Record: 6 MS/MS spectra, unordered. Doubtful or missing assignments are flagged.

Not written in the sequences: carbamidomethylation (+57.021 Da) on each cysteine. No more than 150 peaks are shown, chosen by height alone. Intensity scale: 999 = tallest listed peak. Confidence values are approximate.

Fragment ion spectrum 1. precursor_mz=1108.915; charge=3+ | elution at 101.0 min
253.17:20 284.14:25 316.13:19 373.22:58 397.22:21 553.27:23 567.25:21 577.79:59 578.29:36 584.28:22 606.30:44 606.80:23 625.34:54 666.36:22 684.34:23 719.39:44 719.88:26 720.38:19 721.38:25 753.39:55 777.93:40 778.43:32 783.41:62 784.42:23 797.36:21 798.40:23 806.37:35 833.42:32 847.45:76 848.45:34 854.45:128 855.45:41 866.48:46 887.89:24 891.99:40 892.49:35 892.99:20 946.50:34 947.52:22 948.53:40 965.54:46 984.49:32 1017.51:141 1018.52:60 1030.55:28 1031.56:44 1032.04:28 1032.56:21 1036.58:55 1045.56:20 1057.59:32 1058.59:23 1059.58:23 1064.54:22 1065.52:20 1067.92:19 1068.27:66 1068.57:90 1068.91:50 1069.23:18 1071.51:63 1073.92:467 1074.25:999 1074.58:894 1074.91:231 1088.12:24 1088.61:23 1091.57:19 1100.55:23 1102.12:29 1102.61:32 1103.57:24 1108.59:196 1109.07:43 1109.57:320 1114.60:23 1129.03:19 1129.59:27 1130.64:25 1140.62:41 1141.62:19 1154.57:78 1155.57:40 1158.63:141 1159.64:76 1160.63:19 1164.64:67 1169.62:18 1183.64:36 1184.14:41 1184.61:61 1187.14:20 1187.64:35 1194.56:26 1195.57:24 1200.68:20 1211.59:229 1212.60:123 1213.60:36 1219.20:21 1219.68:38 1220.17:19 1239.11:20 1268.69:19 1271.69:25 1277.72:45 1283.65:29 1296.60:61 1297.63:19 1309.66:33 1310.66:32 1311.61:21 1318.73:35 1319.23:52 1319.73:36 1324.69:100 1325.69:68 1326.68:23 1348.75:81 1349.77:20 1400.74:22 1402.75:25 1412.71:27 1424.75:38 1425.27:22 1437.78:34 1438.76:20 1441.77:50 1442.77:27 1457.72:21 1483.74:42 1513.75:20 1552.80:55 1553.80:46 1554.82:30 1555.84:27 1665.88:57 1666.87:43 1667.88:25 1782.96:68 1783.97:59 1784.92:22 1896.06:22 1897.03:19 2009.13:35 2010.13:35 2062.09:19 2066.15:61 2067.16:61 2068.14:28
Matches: none found

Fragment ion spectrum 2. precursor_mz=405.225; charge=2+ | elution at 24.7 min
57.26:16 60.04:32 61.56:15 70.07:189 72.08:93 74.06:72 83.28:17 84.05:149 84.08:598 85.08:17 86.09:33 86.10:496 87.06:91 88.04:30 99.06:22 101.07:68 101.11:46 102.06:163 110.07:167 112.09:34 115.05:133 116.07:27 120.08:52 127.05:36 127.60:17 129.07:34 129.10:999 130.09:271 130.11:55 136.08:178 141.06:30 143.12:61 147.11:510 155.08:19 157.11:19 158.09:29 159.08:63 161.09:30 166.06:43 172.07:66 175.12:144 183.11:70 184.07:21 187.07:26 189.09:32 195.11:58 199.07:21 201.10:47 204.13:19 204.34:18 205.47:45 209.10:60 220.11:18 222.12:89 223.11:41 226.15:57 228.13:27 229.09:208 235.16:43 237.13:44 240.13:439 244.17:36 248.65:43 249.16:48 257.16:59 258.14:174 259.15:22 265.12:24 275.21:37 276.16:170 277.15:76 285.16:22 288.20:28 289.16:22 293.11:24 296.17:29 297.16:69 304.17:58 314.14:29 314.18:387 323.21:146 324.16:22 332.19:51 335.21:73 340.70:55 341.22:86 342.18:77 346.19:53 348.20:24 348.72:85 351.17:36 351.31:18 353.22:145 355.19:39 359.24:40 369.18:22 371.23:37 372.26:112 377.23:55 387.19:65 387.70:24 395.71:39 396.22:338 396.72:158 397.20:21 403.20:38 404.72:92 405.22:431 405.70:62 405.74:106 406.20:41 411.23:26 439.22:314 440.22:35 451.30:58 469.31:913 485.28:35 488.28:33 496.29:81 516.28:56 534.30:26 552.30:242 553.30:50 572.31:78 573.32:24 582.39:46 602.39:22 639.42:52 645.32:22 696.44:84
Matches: no peptide assigned

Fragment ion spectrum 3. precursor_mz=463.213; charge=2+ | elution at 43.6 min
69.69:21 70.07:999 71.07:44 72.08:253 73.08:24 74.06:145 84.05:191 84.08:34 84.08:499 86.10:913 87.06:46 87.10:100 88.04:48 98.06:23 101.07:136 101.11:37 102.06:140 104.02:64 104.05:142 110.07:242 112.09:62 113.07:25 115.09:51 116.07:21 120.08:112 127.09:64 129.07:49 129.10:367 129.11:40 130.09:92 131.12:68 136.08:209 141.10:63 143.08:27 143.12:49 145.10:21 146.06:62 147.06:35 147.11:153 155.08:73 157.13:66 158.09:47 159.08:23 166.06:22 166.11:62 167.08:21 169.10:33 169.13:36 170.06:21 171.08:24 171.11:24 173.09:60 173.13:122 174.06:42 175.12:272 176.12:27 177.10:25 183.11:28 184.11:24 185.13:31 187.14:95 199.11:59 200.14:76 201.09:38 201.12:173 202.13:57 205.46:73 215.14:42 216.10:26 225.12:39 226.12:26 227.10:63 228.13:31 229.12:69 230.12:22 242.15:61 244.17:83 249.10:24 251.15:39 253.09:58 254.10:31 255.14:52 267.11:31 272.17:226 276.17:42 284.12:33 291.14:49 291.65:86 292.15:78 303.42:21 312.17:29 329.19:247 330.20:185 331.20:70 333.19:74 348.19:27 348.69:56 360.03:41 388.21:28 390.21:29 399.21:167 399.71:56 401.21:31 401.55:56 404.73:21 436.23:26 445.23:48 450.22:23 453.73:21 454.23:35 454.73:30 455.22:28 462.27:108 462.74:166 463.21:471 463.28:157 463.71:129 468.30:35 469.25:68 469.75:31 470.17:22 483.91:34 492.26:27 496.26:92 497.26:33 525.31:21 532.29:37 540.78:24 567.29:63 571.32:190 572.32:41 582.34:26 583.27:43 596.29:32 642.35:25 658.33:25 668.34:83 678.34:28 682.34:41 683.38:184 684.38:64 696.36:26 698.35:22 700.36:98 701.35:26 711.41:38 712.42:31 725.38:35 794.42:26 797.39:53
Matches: not identified

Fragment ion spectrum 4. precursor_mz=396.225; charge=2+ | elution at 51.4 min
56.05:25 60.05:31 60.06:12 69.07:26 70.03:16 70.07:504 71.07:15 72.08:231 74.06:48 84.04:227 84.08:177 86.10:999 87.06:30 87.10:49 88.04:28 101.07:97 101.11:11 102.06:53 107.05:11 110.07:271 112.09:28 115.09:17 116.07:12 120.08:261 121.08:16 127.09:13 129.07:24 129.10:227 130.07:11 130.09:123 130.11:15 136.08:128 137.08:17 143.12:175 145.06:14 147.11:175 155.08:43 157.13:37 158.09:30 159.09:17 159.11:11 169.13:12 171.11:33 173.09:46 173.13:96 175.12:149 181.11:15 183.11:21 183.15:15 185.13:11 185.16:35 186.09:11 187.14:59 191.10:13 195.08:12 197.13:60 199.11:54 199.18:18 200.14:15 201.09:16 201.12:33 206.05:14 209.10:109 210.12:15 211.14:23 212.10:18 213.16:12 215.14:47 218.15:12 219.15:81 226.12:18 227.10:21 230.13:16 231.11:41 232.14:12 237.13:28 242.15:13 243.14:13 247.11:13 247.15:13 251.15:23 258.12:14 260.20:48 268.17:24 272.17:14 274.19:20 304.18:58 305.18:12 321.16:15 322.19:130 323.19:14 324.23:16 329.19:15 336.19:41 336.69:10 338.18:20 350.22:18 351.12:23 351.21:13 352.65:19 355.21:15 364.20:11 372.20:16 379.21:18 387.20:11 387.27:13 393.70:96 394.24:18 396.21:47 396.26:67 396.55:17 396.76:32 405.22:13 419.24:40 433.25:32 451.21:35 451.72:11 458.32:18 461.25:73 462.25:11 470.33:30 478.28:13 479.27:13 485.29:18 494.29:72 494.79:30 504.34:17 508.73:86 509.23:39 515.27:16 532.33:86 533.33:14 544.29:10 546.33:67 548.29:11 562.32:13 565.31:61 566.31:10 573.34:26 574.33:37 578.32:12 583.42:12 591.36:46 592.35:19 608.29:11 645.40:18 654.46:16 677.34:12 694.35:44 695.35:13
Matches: not identified

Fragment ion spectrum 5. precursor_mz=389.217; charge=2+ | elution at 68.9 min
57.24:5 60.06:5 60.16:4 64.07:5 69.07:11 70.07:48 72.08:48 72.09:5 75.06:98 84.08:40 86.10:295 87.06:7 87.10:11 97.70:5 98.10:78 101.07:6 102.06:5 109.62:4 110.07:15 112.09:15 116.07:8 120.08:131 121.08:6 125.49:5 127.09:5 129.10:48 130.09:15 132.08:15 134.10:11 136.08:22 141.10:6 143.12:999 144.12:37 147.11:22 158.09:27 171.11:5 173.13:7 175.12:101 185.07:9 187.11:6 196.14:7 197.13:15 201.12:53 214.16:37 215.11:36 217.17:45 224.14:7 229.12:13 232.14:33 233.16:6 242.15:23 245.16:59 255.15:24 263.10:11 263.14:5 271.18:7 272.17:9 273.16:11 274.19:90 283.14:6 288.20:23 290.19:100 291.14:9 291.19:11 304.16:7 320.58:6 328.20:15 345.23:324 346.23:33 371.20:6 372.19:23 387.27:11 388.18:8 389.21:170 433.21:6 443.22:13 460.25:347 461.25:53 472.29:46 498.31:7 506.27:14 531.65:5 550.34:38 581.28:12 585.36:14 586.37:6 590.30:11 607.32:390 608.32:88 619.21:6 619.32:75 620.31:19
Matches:
#1 GLTSFPR, unlikely, 30%
#2 something else, likely, 70%
Interpreted peaks:
175.12: y1 +R
272.17: y2 +P
607.32: y5 +TSF
304.16: y5^2+
171.11: b2 +GL
506.27: b5 +TSF
158.09: y1-NH3
255.15: y2-NH3
590.30: y5-NH3
143.12: a2
433.21: internal TSFP
70.07: imm P
86.10: imm L/I
112.09: imm R-NH3
120.08: imm F
87.10: imm L/I 13C
121.08: imm F 13C
144.12: a2 13C
608.32: y5 13C

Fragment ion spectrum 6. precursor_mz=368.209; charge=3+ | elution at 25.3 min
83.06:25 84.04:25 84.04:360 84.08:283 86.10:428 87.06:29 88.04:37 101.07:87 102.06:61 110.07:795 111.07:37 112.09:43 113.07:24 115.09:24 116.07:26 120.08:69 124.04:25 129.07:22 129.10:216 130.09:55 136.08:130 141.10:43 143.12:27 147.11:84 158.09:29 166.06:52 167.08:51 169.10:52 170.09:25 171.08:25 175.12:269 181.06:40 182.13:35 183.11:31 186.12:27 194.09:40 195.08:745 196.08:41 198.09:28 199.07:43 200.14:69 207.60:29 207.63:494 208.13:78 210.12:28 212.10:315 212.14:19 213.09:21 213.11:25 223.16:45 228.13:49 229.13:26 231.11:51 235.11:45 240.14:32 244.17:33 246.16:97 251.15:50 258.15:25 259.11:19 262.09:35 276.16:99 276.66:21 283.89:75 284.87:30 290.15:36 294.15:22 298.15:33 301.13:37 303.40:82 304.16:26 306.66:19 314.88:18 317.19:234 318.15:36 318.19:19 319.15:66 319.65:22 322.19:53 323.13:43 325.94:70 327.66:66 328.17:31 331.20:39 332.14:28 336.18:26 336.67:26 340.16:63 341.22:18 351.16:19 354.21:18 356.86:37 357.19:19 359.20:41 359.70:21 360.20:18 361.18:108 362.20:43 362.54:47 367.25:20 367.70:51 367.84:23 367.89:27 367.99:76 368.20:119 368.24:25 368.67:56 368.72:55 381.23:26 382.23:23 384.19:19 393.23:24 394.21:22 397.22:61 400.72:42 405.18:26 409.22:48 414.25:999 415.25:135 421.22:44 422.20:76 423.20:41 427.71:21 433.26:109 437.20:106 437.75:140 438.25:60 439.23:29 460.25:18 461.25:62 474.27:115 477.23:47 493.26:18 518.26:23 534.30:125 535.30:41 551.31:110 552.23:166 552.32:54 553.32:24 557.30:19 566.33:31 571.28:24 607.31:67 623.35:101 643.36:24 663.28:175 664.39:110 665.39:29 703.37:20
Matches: no confident match

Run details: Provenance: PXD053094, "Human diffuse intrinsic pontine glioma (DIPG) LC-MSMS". The sample derives from Homo sapiens. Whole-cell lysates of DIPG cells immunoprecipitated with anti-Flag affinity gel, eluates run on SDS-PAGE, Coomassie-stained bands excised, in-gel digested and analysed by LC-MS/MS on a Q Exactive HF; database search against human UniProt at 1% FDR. Sample details: material: anti-Flag immunoprecipitate from whole-cell lysate; extract: Flag affinity pull-down, SDS-PAGE gel bands. Digested with trypsin. Instrument: Q Exactive HF (fragmentation by HCD).